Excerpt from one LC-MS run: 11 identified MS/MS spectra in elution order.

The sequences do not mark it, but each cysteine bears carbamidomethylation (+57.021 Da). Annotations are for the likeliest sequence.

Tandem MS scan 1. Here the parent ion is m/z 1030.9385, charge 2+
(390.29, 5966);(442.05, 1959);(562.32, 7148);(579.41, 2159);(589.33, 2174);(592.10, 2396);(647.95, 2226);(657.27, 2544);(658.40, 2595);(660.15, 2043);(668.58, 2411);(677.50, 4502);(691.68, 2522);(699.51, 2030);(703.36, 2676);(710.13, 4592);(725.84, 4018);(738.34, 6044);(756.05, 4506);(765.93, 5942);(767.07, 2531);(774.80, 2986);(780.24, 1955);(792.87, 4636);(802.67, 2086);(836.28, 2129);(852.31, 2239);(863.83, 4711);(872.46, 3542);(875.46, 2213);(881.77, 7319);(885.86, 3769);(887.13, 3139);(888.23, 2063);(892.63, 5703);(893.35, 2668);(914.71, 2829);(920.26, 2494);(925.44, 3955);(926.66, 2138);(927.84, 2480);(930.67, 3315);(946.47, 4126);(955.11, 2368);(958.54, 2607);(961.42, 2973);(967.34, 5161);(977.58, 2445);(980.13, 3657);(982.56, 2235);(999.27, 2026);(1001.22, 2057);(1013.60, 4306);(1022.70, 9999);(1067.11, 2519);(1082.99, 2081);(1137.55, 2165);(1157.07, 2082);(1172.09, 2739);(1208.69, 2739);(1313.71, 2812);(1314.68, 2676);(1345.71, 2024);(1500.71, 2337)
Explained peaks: 390.29 y4 | 562.32 y6 | 589.33 b5 | 658.40 y7-18 | 699.51 b6-18 | 925.44 b8 | 967.34 y18(2+)
Peptide: KTEDDQHACNSVNGDGTGR (0.90)
Modifications: only the fixed ones | Source protein: Uncharacterized protein (TGME49_214880, S8GDJ8) | Position in protein: 406-424 | Species: Toxoplasma gondii | Order not shown by the fragments: T2-D5, Q6-A8, C9-N13, G14-D15, G16-R19

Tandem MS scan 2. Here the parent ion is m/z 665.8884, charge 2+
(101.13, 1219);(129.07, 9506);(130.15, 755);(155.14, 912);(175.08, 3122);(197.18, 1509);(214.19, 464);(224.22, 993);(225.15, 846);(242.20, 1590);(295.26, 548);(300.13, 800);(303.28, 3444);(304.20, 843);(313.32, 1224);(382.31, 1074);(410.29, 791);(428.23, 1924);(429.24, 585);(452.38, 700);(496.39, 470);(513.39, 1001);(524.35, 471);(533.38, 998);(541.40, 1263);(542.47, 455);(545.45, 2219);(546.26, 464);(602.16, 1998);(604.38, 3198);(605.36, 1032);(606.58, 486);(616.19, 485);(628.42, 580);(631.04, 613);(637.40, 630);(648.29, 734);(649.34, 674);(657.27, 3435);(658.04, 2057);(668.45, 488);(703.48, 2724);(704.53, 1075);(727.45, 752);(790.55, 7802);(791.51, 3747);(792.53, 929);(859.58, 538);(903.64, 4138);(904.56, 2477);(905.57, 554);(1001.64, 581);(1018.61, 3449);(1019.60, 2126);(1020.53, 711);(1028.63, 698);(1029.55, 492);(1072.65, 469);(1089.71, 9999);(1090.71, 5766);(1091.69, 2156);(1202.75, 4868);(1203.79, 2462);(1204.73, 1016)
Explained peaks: 101.13 a1 | 175.08 y1 | 214.19 a2 | 224.22 b2-18 | 242.20 b2 | 295.26 b3-18 | 303.28 y2 | 313.32 b3 | 410.29 b4-18 | 428.23 b4 | 429.24 b4 13C | 452.38 y8(2+) | 513.39 a5 | 524.35 b5-17 | 533.38 y4 | 541.40 b5 | 542.47 b5 13C | 545.45 y10(2+) | 602.16 y11(2+) | 604.38 y5 | 605.36 y5 13C | 628.42 b6 | 657.27 p-18(2+) | 703.48 y6 | 704.53 y6 13C | 727.45 b7 | 790.55 y7 | 791.51 y7 13C | 903.64 y8 | 904.56 y8 13C | 1001.64 y9-17 | 1018.61 y9 | 1019.60 y9 13C | 1028.63 b10 | 1029.55 b10 13C | 1072.65 y10-17 | 1089.71 y10 | 1090.71 y10 13C | 1202.75 y11 | 1203.79 y11 13C
Peptide: KLADLSVATEKR (0.99)
Modifications: none | Source protein: G protein gamma domain-containing protein (TGME49_252880, S8FDT0) | Species: Toxoplasma gondii | Order not shown by the fragments: T9-E10

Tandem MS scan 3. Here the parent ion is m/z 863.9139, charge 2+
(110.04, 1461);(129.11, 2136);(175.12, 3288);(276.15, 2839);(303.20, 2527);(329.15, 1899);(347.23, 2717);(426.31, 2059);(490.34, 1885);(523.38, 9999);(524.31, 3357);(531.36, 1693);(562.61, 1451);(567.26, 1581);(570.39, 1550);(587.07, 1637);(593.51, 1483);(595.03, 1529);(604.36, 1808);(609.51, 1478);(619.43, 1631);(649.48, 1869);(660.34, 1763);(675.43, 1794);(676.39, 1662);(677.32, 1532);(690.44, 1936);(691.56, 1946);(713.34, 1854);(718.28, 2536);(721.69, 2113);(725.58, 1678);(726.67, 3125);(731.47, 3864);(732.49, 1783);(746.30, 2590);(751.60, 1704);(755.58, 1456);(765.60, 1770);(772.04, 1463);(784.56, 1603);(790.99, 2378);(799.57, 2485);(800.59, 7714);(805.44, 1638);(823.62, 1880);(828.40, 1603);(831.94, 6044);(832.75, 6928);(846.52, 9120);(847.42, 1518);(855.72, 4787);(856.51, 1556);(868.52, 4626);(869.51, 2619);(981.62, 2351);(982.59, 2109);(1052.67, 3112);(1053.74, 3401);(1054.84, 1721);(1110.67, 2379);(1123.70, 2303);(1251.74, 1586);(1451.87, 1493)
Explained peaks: 110.04 immonium H | 175.12 y1 | 276.15 b2 | 303.20 y2 | 329.15 b3-18 | 347.23 b3 | 531.36 y4 | 562.61 y10(2+) | 604.36 b5 | 660.34 y5 | 675.43 b6 | 726.67 y13(2+) | 731.47 y6 | 732.49 y6 13C | 746.30 b7 | 868.52 y7 | 869.51 y7 13C | 981.62 y8 | 1052.67 y9 | 1123.70 y10 | 1251.74 y11 | 1451.87 y13
Peptide: M[+15.9949]QAEQAALHAEVEQR (0.99)
Modifications: oxidation on M1 | Source protein: TLC domain-containing protein (TGME49_243760, S8GPK0) | Position in protein: 207-221 | Species: Toxoplasma gondii | Order not shown by the fragments: M1-Q2, V12-E13

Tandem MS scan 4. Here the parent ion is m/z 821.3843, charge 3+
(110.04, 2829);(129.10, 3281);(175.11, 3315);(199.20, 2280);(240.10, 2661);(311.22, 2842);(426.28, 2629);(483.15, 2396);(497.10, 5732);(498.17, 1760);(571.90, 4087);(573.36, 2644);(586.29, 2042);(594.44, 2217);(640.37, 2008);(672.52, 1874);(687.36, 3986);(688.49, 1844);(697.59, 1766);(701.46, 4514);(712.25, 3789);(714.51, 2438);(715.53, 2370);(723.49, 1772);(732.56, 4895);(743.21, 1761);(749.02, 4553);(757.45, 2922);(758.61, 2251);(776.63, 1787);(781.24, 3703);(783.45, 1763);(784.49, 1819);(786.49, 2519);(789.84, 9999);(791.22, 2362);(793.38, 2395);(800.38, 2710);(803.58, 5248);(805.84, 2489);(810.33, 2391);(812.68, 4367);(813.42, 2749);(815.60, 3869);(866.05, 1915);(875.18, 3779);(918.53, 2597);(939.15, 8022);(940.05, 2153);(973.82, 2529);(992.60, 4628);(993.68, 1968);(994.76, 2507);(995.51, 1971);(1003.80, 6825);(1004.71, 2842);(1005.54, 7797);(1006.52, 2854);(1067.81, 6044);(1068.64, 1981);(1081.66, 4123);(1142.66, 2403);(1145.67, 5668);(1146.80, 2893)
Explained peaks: 110.04 immonium H | 175.11 y1 | 311.22 b3-18 | 571.90 y10(2+) | 586.29 b5 | 687.36 y6 | 688.49 y6 13C | 712.25 y20(3+) | 714.51 b7 | 723.49 y13-18(2+) | 732.56 y13(2+) | 789.84 y14(2+) | 815.60 p-18(3+) | 866.05 y16-18(2+) | 875.18 y16(2+) | 918.53 y8 | 939.15 y18(2+) | 1003.80 y19(2+) | 1005.54 y9 | 1006.52 y9 13C | 1067.81 y20(2+) | 1142.66 y10
Peptide: LSQKEGAGLDSSFHSCAGPQTER (0.99)
Modifications: only the fixed ones | Source protein: Uncharacterized protein (TGME49_234250, S8ETW5) | Position in protein: 1017-1039 | Species: Toxoplasma gondii | Order not shown by the fragments: L1-Q3, G6-A7, G8-L9, S11-F13, C16-A17, G18-E22

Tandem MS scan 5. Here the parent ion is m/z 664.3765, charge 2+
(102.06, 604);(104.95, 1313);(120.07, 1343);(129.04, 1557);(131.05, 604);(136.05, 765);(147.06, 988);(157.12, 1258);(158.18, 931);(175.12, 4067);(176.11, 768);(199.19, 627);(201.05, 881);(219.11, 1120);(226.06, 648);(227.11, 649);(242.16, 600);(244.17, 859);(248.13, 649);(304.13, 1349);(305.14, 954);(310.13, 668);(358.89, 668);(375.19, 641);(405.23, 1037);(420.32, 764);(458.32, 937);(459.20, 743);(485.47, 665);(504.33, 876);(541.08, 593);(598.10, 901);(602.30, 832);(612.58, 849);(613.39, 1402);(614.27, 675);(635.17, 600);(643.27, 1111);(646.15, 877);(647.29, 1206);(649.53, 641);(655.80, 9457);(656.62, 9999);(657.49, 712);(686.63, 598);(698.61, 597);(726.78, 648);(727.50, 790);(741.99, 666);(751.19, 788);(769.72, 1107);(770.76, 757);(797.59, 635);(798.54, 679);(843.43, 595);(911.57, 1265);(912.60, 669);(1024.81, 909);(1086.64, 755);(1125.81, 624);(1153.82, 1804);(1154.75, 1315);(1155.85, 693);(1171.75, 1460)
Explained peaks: 129.04 a1 | 157.12 y1-18 | 175.12 y1 | 226.06 b2-18 | 227.11 b2-17 | 244.17 b2 | 304.13 y2 | 485.47 b4 | 602.30 y5 | 613.39 b5 | 614.27 b5 13C | 655.80 p-18(2+) | 797.59 b7 | 843.43 y7 | 911.57 b8 | 912.60 b8 13C | 1024.81 b9 | 1153.82 b10 | 1154.75 b10 13C | 1171.75 y10
Peptide: RSQLQLANLER (0.99)
Modifications: none | Source protein: Uncharacterized protein (TGME49_268830, S8F0X4) | Position in protein: 280-290 | Species: Toxoplasma gondii | Order not shown by the fragments: Q3-L4

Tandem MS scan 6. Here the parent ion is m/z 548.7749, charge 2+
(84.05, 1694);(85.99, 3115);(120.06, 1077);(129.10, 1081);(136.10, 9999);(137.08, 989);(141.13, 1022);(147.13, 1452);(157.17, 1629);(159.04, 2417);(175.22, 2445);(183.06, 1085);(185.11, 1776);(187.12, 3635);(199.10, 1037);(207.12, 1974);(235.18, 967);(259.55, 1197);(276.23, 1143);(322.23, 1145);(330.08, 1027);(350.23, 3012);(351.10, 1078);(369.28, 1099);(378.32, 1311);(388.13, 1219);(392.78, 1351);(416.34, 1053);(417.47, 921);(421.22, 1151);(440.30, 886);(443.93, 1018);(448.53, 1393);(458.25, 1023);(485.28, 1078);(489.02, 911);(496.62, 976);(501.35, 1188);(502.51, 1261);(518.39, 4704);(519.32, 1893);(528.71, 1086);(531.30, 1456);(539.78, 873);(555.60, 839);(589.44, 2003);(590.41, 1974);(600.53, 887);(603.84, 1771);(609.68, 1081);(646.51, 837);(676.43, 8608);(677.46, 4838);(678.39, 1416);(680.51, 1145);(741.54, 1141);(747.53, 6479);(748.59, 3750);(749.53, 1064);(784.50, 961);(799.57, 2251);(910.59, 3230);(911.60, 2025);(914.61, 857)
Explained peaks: 120.06 immonium F | 136.10 immonium Y | 157.17 y1-18 | 175.22 y1 | 187.12 b2 | 322.23 y2 or a3 | 350.23 b3 | 421.22 b4 | 501.35 y4-17 | 518.39 y4 | 519.32 y4 13C | 539.78 p-18(2+) | 589.44 y5 | 676.43 y6 | 677.46 y6 13C | 747.53 y7 | 748.59 y7 13C | 910.59 y8 | 911.60 y8 13C
Peptide: GEYASAPVFR (0.99)
Modifications: none | Source protein: Transmembrane protein (TGME49_218240, A0A125YRT6) | Position in protein: 1205-1214 | Species: Toxoplasma gondii | Order not shown by the fragments: G1-E2, P7-F9

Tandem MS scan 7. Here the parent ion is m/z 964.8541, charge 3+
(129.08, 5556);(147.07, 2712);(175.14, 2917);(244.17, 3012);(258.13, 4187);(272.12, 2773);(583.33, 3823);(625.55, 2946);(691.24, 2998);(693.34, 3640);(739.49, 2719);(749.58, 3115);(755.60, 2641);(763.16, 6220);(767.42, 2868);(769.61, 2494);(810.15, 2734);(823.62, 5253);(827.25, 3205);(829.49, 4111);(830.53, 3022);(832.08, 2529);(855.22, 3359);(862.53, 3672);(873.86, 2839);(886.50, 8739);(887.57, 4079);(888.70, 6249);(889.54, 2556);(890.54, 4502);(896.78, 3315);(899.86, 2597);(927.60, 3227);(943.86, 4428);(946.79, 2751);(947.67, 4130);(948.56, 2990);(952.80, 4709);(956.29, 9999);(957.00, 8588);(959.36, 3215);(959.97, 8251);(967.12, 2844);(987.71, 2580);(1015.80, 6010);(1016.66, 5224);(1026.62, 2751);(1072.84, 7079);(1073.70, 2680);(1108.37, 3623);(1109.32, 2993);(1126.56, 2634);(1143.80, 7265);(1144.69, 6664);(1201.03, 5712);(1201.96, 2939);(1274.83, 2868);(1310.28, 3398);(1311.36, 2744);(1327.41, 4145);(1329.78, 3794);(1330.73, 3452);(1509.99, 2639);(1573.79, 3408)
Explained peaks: 129.08 y1-18 | 147.07 y1 | 258.13 b5(2+) or y2-17 | 625.55 b11-18(2+) | 691.24 b12(2+) | 693.34 y12(2+) | 739.49 b19(3+) | 749.58 y7 | 767.42 b7-18 | 823.62 b14(2+) | 832.08 y21(3+) | 862.53 y8 | 873.86 b23(3+) | 1015.80 b17(2+) | 1026.62 b9 | 1072.84 b18(2+) | 1108.37 b19(2+) | 1143.80 b20(2+) | 1201.03 b21(2+)
Peptide: LKASNDRLQIQLQHEQQLAANFAQK (0.99)
Modifications: none | Source protein: Uncharacterized protein (TGME49_258090, S8GBZ2) | Position in protein: 474-498 | Species: Toxoplasma gondii | Order not shown by the fragments: L1-S4, N5-Q9, I10-L12, E15-Q17, F22-A23

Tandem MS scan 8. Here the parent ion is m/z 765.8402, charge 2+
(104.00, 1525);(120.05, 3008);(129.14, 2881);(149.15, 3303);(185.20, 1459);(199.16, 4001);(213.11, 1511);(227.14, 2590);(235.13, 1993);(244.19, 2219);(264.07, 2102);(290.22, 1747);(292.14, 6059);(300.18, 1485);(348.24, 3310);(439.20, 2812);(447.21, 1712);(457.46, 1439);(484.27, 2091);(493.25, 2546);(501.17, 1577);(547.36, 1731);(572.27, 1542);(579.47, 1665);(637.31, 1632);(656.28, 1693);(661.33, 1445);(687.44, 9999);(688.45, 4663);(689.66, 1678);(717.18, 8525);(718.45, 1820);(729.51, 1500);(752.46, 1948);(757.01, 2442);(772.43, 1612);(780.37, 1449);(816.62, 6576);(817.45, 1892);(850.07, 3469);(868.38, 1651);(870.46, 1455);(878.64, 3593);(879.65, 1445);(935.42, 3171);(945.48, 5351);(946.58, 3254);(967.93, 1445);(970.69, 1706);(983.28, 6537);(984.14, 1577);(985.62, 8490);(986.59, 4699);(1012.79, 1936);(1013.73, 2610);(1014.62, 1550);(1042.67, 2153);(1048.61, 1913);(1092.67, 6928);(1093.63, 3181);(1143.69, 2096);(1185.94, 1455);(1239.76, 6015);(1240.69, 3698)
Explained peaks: 120.05 immonium F | 264.07 a2 | 292.14 b2 | 439.20 b3 | 687.44 y6 | 688.45 y6 13C | 757.01 p-18(2+) | 816.62 y7 | 817.45 y7 13C | 945.48 y8 | 946.58 y8 13C | 1092.67 y9 | 1093.63 y9 13C | 1239.76 y10 | 1240.69 y10 13C
Peptide: MCFFEEPSQSLR (0.90)
Modifications: only the fixed ones | Source protein: Alveolin domain containing intermediate filament IMC15 (ALV5, A0A125YIK3) | Position in protein: 111-122 | Species: Toxoplasma gondii | Order not shown by the fragments: M1-C2, P7-R12

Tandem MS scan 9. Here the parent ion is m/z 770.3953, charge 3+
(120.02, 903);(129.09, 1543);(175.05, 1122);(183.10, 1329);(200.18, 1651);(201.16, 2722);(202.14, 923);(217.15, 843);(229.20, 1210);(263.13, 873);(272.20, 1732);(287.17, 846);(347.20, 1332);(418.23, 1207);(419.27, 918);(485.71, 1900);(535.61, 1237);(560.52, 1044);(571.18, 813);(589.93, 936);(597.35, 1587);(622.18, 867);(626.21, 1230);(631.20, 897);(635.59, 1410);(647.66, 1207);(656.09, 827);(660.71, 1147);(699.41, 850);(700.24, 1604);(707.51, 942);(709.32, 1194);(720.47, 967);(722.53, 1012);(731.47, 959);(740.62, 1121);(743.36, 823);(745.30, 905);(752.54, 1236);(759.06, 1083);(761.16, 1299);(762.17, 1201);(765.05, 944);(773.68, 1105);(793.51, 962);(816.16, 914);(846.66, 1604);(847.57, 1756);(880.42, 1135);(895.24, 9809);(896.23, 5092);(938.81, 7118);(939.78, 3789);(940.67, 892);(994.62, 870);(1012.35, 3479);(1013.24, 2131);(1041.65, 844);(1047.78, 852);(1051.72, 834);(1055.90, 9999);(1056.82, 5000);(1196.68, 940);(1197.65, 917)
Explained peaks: 120.02 immonium F | 175.05 y1 | 183.10 b2-17 | 200.18 b2 | 272.20 y2 | 287.17 b3 | 485.71 y9(2+) | 535.61 y10(2+) | 626.21 y17(3+) or y12-18(2+) | 635.59 y12(2+) | 699.41 y6 or y13(2+) | 846.66 y15(2+) | 895.24 y16(2+) | 938.81 y17(2+) | 1012.35 y18(2+) | 1055.90 y19(2+)
Peptide: AQSFSPFFQSLVPSSRPSSPR (0.99)
Modifications: none | Source protein: PP-loop family protein (TGME49_215100, S8EZD0) | Position in protein: 681-701 | Species: Toxoplasma gondii | Order not shown by the fragments: A1-Q2, F7-Q9, S10-L11, P13-S19

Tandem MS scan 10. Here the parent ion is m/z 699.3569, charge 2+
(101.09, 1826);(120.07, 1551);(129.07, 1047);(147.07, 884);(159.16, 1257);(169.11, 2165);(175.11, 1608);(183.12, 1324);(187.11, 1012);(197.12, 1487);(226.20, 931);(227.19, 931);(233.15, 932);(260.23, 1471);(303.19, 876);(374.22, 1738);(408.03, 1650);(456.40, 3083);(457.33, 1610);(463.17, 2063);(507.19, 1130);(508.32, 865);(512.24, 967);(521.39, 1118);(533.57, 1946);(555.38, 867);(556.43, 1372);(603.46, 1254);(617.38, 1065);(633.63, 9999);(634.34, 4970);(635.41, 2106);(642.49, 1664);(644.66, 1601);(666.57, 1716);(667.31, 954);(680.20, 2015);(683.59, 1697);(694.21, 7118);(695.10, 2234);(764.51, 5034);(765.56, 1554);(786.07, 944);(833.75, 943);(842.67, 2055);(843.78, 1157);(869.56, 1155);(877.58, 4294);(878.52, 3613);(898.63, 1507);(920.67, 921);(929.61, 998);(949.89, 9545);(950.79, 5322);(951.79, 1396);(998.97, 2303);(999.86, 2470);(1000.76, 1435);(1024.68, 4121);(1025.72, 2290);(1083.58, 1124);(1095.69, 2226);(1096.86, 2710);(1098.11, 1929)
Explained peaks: 120.07 immonium F | 147.07 a2 | 175.11 b2 or y1 | 303.19 b3 | 374.22 b4 | 521.39 b5 | 617.38 b6-17 or y5-18 | 634.34 b6 | 635.41 y5 | 764.51 y6 | 765.56 y6 13C | 877.58 y7 | 1024.68 y8 | 1025.72 y8 13C | 1095.69 y9
Peptide: SSQAFIEAFLER (0.99)
Modifications: none | Source protein: Serine/threonine-protein phosphatase (TGME49_269460, S8G9D7) | Position in protein: 1479-1490 | Species: Toxoplasma gondii | Order not shown by the fragments: S1-Q3, A8-R12

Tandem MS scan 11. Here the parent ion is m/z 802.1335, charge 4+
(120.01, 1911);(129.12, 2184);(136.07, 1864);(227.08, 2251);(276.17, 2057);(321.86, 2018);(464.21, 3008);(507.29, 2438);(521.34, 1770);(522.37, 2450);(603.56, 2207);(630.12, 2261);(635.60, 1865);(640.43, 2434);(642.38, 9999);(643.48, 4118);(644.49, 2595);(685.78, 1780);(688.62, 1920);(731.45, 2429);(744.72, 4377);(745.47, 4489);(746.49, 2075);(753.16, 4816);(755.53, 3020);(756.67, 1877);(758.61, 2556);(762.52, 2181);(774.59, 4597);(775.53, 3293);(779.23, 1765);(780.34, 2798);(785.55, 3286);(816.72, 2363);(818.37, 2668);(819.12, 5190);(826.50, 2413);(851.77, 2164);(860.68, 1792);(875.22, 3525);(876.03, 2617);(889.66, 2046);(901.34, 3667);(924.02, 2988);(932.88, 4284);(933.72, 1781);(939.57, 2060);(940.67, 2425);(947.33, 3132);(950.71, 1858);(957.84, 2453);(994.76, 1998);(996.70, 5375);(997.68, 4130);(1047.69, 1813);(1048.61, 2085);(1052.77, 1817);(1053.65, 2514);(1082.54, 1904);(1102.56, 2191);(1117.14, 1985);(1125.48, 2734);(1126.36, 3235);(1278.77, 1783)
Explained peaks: 120.01 immonium F | 129.12 a1 | 136.07 immonium Y | 227.08 b2-17 | 321.86 y6(2+) | 630.12 b5 | 642.38 y6 | 643.48 y6 13C | 818.37 b14(2+) | 875.22 b15(2+) | 932.88 b16(2+) | 996.70 b17(2+) | 1125.48 b20(2+)
Peptide: RSDRDGPPYTEVDFLDQLGSLSDPPEGSR (0.90)
Modifications: none | Source protein: Uncharacterized protein (TGME49_274120, S8GJQ7) | Position in protein: 133-161 | Species: Toxoplasma gondii | Order not shown by the fragments: R1-D5, G6-F14, L18-S20, L21-D23, P24-R29

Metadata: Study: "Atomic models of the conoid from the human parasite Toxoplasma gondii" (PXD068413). Origin (species): Toxoplasma gondii. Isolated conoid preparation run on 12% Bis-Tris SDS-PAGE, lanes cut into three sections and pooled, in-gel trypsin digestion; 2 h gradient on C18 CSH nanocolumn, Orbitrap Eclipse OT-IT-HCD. The protease here was trypsin. Instrument of acquisition: Orbitrap Eclipse. Expect fragment mass errors of up to 0.5 m/z.